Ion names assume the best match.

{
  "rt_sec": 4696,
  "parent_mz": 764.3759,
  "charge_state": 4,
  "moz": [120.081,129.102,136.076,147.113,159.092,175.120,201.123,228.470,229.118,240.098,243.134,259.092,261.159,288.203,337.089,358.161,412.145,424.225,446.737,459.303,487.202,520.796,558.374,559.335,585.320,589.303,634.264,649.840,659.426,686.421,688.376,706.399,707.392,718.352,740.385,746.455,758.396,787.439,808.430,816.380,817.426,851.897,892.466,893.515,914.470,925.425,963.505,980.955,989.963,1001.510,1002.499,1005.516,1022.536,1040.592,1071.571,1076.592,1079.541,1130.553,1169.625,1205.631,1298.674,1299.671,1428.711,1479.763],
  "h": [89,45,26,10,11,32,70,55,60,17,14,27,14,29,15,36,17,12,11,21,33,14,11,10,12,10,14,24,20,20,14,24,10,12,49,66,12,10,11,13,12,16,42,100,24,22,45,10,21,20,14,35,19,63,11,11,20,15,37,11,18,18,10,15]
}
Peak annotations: 147.113 = y1, 589.303 = y5, 718.352 = y6, 817.426 = y7, 914.470 = y8, 1001.510 = y9, 1130.553 = y10, 816.380 = y14²⁺, 851.897 = y15²⁺, 925.425 = y16²⁺, 989.963 = y17²⁺, 559.335 = b5, 706.399 = b6, 892.466 = b8, 446.737 = b8²⁺, 963.505 = b9, 1076.592 = b10, 1205.631 = b11, 129.102 = y1-H2O, 424.225 = y4-H2O, 980.955 = y17-H2O²⁺, 120.081 = imm(F)
Sequence: FRLAAFADALEFADEEKESPVEFTGHK
P(correct): 0.99
PTMs: none; Chemical formula: C139H204N34O44; Calculated mass: 3053.4771 Da; Precursor error: -0.8 ppm; Share of listed intensity explained: 30%; Source protein: Polynucleotide 5'-hydroxyl-kinase NOL9 (NOL9, Q5SY16); Observed mass: 3053.474 Da

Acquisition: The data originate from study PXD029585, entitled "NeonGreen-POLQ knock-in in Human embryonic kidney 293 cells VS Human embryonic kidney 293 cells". The specimen is from Homo sapiens. The sample: strain: HEK-293T; material: nuclear extract; extract: mNeonGreen-Trap immunoprecipitation. The proteins had been digested by trypsin. The measurements used Orbitrap Exploris 480 as the mass spectrometer and HCD for fragmentation.